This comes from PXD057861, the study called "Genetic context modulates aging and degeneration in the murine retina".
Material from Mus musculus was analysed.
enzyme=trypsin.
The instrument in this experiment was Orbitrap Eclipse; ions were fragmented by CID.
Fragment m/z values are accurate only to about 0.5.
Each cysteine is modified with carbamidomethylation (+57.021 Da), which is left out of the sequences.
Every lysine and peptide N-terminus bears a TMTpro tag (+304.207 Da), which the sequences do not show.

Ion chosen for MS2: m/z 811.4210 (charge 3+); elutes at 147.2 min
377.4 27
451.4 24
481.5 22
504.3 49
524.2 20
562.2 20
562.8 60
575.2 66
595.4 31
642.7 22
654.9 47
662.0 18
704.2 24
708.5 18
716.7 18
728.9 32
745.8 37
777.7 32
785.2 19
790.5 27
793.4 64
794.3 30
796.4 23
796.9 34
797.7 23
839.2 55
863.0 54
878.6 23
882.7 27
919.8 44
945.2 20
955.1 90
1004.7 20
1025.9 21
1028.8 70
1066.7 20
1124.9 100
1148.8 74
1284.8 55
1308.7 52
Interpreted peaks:
  377.4 y3 +SDR
  524.2 y4 +F
  595.4 y5 +A
  708.5 y6 +I
  1148.8 y10
  575.2 y10++
  1308.7 y11 +C
  654.9 y11++
  777.7 b4
  878.6 b5 +T
  1025.9 b6 +F
  1124.9 b7 +V
  1284.8 b8 +C
  863.0 b12++
  919.8 b13++ +I
  955.1 b14++ +A
  1028.8 b15++ +F
Proposed sequence: PLDFTFVCPTEIIAFSDR (99%)
Calculated monoisotopic mass: 2431.2418 Da; Error: -0.3 ppm; Share of listed intensity explained: 54%; From protein: Peroxiredoxin-1 (Prdx1, P35700); Protein positions: 45-62; Taxon: Mus musculus; Observed mass: 2431.241 Da; Specificity: one end was not made by the enzyme